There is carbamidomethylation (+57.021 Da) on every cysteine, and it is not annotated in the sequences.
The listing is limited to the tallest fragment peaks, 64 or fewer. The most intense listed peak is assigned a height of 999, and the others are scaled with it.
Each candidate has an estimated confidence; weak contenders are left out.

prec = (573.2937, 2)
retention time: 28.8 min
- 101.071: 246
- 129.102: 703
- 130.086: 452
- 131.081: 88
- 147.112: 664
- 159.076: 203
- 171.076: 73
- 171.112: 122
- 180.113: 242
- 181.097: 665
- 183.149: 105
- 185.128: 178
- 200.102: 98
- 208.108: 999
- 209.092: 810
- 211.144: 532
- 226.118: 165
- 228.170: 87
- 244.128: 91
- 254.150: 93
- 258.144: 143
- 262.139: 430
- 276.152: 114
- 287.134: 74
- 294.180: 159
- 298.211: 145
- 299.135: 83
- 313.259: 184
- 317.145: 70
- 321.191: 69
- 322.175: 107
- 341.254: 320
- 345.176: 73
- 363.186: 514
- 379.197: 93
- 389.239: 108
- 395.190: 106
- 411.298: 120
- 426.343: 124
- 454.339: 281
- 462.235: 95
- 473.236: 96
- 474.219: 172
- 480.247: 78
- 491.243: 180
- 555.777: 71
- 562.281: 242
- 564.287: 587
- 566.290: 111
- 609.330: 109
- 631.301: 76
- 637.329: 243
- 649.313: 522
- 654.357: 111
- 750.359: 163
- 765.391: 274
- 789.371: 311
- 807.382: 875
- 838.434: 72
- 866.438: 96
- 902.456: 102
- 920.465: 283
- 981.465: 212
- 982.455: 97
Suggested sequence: QPIGTSAQTDK - high
Mods: none | Precursor mass error: +0.4 ppm | Backbone bonds with an ion: 9 of 10 | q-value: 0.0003
Ion assignments: b2-H2O (208.108) | y8 (807.382) | b2-NH3 (209.092) | y1-H2O (129.102) | y1 (147.112) | precursor-H2O++ (564.287) | int. PI (211.144) | y6 (649.313) | y3 (363.186) | y1-NH3 (130.086) | y2 (262.139) | y8-H2O (789.371) | y9 (920.465) | b8-H2O (765.391) | a1 (101.071) | b7-H2O (637.329) | y5 (562.281) | b10-H2O (981.465) | int. GT (159.076) | y4 (491.243) | y4-NH3 (474.219) | b2 (226.118) | y7 (750.359) | int. IG (171.112) | b6-H2O (566.290) | b3-NH3 (322.175) | y8-H2O++ (395.190) | int. PI-CO (183.149) | y9-H2O (902.456) | int. AQ (200.102) | y4-H2O (473.236) | b9-H2O (866.438) | b4-NH3 (379.197) | y2-H2O (244.128) | int. GT-CO (131.081) | b5-NH3 (480.247) | y6-H2O (631.301) | int. SAQ (287.134) | y3-H2O (345.176) | int. GTSA (317.145) | b3-H2O (321.191)

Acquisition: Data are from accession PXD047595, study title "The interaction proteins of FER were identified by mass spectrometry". Material from Arabidopsis thaliana was analysed. Cleaved with trypsin. Measured on Q Exactive Plus (HCD).